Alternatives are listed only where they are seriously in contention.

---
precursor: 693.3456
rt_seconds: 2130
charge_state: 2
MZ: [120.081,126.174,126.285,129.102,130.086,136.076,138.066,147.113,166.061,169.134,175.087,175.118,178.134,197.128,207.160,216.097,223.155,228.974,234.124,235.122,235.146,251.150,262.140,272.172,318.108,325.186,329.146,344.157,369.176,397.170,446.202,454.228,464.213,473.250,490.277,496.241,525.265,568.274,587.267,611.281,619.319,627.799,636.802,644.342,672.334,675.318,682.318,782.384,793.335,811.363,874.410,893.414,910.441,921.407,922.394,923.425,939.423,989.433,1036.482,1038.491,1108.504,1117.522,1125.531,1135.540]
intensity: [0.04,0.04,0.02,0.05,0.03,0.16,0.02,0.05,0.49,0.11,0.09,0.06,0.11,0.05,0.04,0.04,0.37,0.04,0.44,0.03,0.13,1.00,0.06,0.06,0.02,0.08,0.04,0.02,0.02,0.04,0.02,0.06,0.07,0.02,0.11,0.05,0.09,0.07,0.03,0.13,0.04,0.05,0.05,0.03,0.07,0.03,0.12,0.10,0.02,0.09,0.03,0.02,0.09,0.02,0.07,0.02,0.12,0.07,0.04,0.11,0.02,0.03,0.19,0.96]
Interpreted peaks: 120.081 = Imm-F; 129.102 = y1-H2O; 130.086 = y1-NH3; 147.113 = y1; 169.134 = PV-CO internal; 197.128 = PV internal; 223.155 = a2; 251.150 = b2; 262.140 = y2; 318.108 = W[+15.9949]D internal; 325.186 = PVQ internal; 329.146 = QEA internal; 446.202 = y3-H2O; 454.228 = PVQE internal; 464.213 = y3; 525.265 = PVQEA internal; 568.274 = y9^2+; 611.281 = y4; 627.799 = y10-H2O^2+; 636.802 = y10^2+; 672.334 = PVQEAF internal; 682.318 = y5; 811.363 = y6; 921.407 = y7-H2O; 922.394 = y7-NH3; 939.423 = y7; 1038.491 = y8; 1117.522 = y9-H2O; 1135.540 = y9
Likeliest peptide: LHPVQEAFW[+15.9949]DK - 0.90
Mods: oxidation on W9 | Formula: C65H92N16O18 | Precursor error: -0.7 ppm | Matched intensity: 60% | Cleavages seen: 10 of 10 | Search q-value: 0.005

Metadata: Conditions of this sample: organism: Metallosphaera javensis; material: whole cells; treatment: none (host monoculture). Digested with trypsin. For these measurements the instrument was Orbitrap Exploris 480 and fragmentation was done by HCD.